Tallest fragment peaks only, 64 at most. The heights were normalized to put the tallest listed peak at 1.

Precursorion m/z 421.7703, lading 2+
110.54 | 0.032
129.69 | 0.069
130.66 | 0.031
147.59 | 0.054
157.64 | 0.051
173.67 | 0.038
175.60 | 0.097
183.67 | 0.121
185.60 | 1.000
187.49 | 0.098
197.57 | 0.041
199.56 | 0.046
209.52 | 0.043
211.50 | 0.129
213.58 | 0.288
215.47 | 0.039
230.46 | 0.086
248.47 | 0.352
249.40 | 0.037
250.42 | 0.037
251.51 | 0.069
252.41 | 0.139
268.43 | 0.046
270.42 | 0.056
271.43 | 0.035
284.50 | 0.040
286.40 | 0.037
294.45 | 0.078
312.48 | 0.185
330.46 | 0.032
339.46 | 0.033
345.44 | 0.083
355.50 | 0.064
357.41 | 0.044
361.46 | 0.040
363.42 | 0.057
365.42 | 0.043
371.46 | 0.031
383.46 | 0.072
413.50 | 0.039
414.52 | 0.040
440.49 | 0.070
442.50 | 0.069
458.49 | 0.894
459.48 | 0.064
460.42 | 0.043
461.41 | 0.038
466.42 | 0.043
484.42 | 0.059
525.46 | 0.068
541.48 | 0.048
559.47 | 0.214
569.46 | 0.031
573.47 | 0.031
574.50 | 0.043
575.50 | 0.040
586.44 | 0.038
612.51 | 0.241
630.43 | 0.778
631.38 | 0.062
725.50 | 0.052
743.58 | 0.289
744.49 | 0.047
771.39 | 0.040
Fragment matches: [(185.60, "a2"), (213.58, "b2"), (248.47, "y2"), (361.46, "y3"), (440.49, "y4-H2O"), (458.49, "y4"), (459.48, "y4 M+1"), (541.48, "y5-H2O"), (559.47, "y5"), (612.51, "y6-H2O"), (630.43, "y6"), (631.38, "y6 M+1"), (725.50, "y7-H2O"), (743.58, "y7"), (744.49, "y7 M+1")]
Proposed sequence: VLATPITK, probability 99%
Modified residues: none
Calculated mass: 841.5273 Da
Precursor mass error: -1.5 ppm
Intensity explained: 61%
Protein: Putative virion structural protein 5 (SPN3US_0051, G5DEE4)
Position in protein: 185-192
Organism: Salmonella phage

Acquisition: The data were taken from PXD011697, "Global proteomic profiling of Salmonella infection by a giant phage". The sample originates from Salmonella phage SPN3US. Conditions of this sample: material: cells; medium: M9CA medium with glucose. Digestion of the proteins employed trypsin. Data were collected on Orbitrap Fusion Lumos. Fragment tolerance: 0.5 m/z.